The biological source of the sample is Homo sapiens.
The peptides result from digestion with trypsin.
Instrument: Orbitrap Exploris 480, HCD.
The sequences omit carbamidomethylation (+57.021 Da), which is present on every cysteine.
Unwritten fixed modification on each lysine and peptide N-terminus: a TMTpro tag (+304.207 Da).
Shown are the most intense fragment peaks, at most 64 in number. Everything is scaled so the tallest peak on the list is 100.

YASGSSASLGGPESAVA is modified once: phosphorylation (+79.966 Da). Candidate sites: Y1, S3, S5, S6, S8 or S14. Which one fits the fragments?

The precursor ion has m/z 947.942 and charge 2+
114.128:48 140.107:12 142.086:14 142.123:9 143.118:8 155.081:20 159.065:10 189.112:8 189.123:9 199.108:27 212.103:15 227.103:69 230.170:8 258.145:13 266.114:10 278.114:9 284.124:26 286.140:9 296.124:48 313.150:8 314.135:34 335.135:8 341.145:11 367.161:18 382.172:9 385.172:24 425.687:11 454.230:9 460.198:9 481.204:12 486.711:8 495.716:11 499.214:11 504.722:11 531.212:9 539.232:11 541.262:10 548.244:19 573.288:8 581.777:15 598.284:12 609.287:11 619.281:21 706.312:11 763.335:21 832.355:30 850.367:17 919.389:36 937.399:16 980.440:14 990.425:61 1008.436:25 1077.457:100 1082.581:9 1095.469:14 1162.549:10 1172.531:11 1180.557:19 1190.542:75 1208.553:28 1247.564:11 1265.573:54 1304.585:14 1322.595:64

Take b1+ at 548.244 and b2+ at 619.281: this evidence fits Y1 and not S3. A fit to b1+ at 548.244, b2+ at 619.281 and b4+ at 763.335 is obtained with Y1 and not with S5. On the basis of b1+ at 548.244, b2+ at 619.281 and b4+ at 763.335, the site that fits is Y1, not S6. The modification sits at Y1, so the peptide is Y(+79.97)ASGSSASLGGPESAVA.

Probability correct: 99%
Annotation:
155.081  int(GP)
189.123  y2+
199.108  int(PE-CO)
212.103  int(GGP)
227.103  int(PE)
258.145  int(SLG)
266.114  int(GPE-H2O)
284.124  int(GPE)
296.124  int(PES-H2O)
314.135  int(PES)
341.145  int(GGPE)
385.172  int(PESA)
548.244  b1+
573.288  y6+
619.281  b2+
706.312  b3+
763.335  b4+
832.355  b5-H2O+
850.367  b5+
919.389  b6-H2O+
937.399  b6+
980.440  a7+
990.425  b7-H2O+
1008.436  b7+
1077.457  b8-H2O+
1095.469  b8+
1180.557  a9+
1190.542  b9-H2O+
1208.553  b9+
1247.564  b10-H2O+
1265.573  b10+
1304.585  b11-H2O+
1322.595  b11+